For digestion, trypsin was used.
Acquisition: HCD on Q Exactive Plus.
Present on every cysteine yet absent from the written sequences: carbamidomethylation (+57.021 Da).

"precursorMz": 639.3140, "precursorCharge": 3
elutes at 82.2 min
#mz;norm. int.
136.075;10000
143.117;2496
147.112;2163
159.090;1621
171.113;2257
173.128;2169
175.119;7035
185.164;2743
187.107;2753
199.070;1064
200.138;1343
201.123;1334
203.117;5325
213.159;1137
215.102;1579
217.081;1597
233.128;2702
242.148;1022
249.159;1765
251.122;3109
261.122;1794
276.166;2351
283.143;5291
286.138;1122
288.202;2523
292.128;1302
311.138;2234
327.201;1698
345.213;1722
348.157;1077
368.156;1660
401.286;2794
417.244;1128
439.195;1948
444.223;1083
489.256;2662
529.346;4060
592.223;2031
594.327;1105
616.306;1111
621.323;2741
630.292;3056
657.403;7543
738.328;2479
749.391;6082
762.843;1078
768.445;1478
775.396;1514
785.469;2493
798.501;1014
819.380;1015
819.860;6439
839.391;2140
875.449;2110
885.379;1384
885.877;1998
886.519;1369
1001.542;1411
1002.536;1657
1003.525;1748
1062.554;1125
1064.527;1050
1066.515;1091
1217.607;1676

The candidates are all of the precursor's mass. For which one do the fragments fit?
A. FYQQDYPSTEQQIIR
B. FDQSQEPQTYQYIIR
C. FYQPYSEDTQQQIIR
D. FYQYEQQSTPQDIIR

Candidate C.

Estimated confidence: 0.99
Fragment assignments: 136.075 -> immonium Y | 175.119 -> y(1) | 283.143 -> a(2) | 288.202 -> y(2) | 311.138 -> b(2) | 348.157 -> internal PYS | 401.286 -> y(3) | 439.195 -> b(3) | 529.346 -> y(4) | 592.223 -> internal PYSED | 657.403 -> y(5) | 785.469 -> y(6) | 886.519 -> y(7) | 1001.542 -> y(8) | 1217.607 -> y(10)